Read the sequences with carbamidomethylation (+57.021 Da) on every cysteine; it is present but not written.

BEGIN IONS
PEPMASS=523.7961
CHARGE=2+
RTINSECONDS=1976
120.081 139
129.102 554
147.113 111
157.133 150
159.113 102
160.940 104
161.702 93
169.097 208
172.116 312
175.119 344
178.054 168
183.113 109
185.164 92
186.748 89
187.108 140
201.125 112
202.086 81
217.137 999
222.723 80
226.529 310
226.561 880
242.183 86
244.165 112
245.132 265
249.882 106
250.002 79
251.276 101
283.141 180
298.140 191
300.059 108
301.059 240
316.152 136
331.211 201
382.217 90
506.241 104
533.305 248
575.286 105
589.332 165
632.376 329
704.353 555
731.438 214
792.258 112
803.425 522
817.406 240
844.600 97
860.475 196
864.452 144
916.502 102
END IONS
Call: VSEVVSTLGR, probability 99%
Formula: C44H79N13O16 | Monoisotopic mass: 1045.5768 Da | Measured neutral mass: 1045.578 Da
Peak identities: y1+ 175.119; y6+ 632.376; y5+ 533.305; y7+ 731.438; b2-H2O+ 169.097; y8+ 860.475; b3-H2O+ 298.140; b2+ 187.108; b3+ 316.152; a2+ 159.113

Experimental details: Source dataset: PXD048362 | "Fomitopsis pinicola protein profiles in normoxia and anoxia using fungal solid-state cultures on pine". The sample was taken from Fomitopsis pinicola. For digestion, trypsin was used. MS/MS acquired on Orbitrap Exploris 480.